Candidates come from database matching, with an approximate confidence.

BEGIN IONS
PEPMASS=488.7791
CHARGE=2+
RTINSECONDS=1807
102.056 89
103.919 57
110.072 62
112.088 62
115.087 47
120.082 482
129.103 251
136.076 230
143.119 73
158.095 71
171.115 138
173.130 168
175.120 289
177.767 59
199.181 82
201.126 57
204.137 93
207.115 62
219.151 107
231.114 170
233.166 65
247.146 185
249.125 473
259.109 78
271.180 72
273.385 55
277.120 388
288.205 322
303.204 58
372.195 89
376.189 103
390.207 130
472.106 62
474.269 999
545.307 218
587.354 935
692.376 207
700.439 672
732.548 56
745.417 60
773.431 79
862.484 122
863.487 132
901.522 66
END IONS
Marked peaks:
  175.120 y1
  288.205 y2
  474.269 y4
  587.354 y5
  700.439 y6
  277.120 b2
  390.207 b3
  158.095 y1-NH3
  271.180 y2-NH3
  259.109 b2-H2O
  372.195 b3-H2O
  102.056 a1
  249.125 a2
  143.119 LG-CO internal
  171.115 LG internal
  112.088 imm. R-NH3
  120.082 imm. F
Best hit: EFLLGEIR [99%]
Molecular formula: C45H73N11O13; Error: +4.8 ppm; Intensity explained: 65%; Bonds covered: 5 of 7; Source protein: Pyruvate:ferredoxin oxidoreductase (DEACI_1074, A0A8S0WWS8); Taxon: Acididesulfobacillus acetoxydans; Precursor neutral mass: 975.544 Da; Order not fixed by the main ion series: E1-F2, G5-E6

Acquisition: The sample under study is from Acididesulfobacillus acetoxydans. Conditions of this sample: strain: DSM 29876; material: cells; medium: anoxic basal medium with glycerol and yeast extract; time: mid-exponential phase; treatment: nitrate as electron acceptor (20 mM nitrate). Peptides were generated by digestion with trypsin. Fragmentation: HCD; instrument: Orbitrap Exploris 480.